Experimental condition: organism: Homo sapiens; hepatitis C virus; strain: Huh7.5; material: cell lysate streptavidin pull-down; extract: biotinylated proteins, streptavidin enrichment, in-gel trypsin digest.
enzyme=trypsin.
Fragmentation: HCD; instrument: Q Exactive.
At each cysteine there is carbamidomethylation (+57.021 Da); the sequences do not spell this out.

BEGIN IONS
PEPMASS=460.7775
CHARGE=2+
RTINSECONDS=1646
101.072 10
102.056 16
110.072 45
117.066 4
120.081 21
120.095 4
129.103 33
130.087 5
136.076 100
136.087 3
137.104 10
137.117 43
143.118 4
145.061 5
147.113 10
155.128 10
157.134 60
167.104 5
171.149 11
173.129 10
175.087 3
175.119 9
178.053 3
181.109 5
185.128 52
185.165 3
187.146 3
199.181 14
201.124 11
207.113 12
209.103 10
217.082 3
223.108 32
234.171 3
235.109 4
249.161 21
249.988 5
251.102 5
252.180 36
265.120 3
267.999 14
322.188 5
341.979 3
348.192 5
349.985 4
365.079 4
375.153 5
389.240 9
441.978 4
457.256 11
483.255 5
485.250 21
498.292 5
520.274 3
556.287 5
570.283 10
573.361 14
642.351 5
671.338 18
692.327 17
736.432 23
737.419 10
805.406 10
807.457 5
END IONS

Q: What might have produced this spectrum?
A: LAYIAHPK[Label:13C(6)15N(2)]
How sure: confident
Alternatives: n/a

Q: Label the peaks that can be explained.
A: imm. H at 110.072 | imm. Y at 136.076 | y1-H2O at 137.117 | y1 at 155.128 | a2 at 157.134 | int. AH-CO at 181.109 | b2 at 185.128 | int. AY-CO at 207.113 | int. AH at 209.103 | y2-H2O at 234.171 | int. AY at 235.109 | y2 at 252.180 | int. IAH at 322.188 | b3 at 348.192 | y3 at 389.240 | int. YIAH at 485.250 | y5 at 573.361 | y6 at 736.432 | y7 at 807.457

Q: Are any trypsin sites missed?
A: Count: 0.